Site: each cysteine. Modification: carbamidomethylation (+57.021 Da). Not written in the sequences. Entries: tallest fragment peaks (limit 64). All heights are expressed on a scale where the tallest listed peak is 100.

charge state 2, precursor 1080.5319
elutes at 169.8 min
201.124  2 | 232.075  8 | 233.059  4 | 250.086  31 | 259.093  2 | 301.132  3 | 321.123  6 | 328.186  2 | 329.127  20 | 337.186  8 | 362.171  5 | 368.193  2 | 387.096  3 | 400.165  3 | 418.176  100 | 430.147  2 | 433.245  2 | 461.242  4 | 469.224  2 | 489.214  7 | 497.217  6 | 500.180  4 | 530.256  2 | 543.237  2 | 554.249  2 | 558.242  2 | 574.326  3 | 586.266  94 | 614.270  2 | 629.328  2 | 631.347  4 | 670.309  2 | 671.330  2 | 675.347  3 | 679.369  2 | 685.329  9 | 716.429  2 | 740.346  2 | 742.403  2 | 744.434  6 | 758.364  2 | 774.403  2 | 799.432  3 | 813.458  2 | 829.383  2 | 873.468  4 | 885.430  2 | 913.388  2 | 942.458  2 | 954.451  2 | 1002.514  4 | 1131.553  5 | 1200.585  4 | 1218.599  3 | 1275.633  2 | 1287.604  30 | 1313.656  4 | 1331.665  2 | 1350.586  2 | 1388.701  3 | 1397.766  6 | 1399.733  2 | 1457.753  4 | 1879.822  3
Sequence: FVDVLGLEEESLGSVPAPACA (99%)
Source protein: Ubiquitin carboxyl-terminal hydrolase isozyme L1 (UCHL1, P09936); Residues: 28-48; Taxon: Homo sapiens; Observed mass: 2159.049 Da; Order not fixed by the main ion series: F1-D3, C20-A21
Ions assigned:
201.124  2 <int SL> | 232.075  8 <y2-H2O> | 233.059  4 <?> | 250.086  31 <y2> | 259.093  2 <int EE> | 301.132  3 <?> | 321.123  6 <y3> | 328.186  2 <int DVL> | 329.127  20 <int PAC> | 337.186  8 <int PAPA> | 362.171  5 <b3> | 368.193  2 <?> | 387.096  3 <?> | 400.165  3 <y4-H2O> | 418.176  100 <y4> | 430.147  2 <?> | 433.245  2 <a4> | 461.242  4 <b4> | 469.224  2 <?> | 489.214  7 <y5> | 497.217  6 <int PAPAC> | 500.180  4 <?> | 530.256  2 <?> | 543.237  2 <?> | 554.249  2 <?> | 558.242  2 <?> | 574.326  3 <b5> | 586.266  94 <y6> | 614.270  2 <?> | 629.328  2 <?> | 631.347  4 <b6> | 670.309  2 <?> | 671.330  2 <?> | 675.347  3 <?> | 679.369  2 <?> | 685.329  9 <y7> | 716.429  2 <?> | 740.346  2 <?> | 742.403  2 <?> | 744.434  6 <b7> | 758.364  2 <?> | 774.403  2 <?> | 799.432  3 <?> | 813.458  2 <?> | 829.383  2 <y9> | 873.468  4 <b8> | 885.430  2 <?> | 913.388  2 <?> | 942.458  2 <y10> | 954.451  2 <?> | 1002.514  4 <b9> | 1131.553  5 <b10> | 1200.585  4 <b11-H2O> | 1218.599  3 <b11> | 1275.633  2 <?> | 1287.604  30 <y13> | 1313.656  4 <b12-H2O> | 1331.665  2 <b12> | 1350.586  2 <?> | 1388.701  3 <b13> | 1397.766  6 <?> | 1399.733  2 <?> | 1457.753  4 <?> | 1879.822  3 <?>

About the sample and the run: Taxonomy: Homo sapiens. The sample: run type: fraction series; material: cell lysate tryptic digest; method: 2D SCX-RP UHPLC-MS/MS, long gradients; fraction: SCX flow-through. Fragmentation method: HCD.